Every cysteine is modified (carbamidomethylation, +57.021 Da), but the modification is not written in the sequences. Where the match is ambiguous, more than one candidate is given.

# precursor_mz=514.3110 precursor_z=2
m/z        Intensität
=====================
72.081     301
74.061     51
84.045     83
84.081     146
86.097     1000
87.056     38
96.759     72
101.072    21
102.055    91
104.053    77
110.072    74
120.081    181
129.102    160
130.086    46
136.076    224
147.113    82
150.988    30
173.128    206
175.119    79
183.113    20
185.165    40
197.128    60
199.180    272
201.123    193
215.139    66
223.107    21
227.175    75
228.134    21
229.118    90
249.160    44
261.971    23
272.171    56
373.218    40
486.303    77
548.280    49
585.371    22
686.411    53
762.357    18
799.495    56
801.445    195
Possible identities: {"LIDTVITPR": 0.99}
Chemical formula: C46H82N12O14
Calculated mass: 1026.6073 Da
Backbone bonds with an ion: 6 of 8
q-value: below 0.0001
Order not fixed by the main ion series: D3-T4
Peak labels: 72.081 -> immonium V, 74.061 -> immonium T, 86.097 -> immonium L/I, 173.128 -> int TV-28, 175.119 -> y1, 183.113 -> int TV-18, 197.128 -> int IT-18, 199.180 -> a2, 201.123 -> int TV, 215.139 -> int IT, 227.175 -> b2, 229.118 -> int ID, 272.171 -> y2, 373.218 -> y3, 486.303 -> y4, 585.371 -> y5, 801.445 -> y7

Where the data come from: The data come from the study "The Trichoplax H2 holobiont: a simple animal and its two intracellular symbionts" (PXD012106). The origin of the sample is Trichoplax sp. H2. Sample conditions: material: whole animals. Enzyme used for proteolysis: trypsin. Peptides were fragmented with HCD and the spectra were recorded on Q Exactive.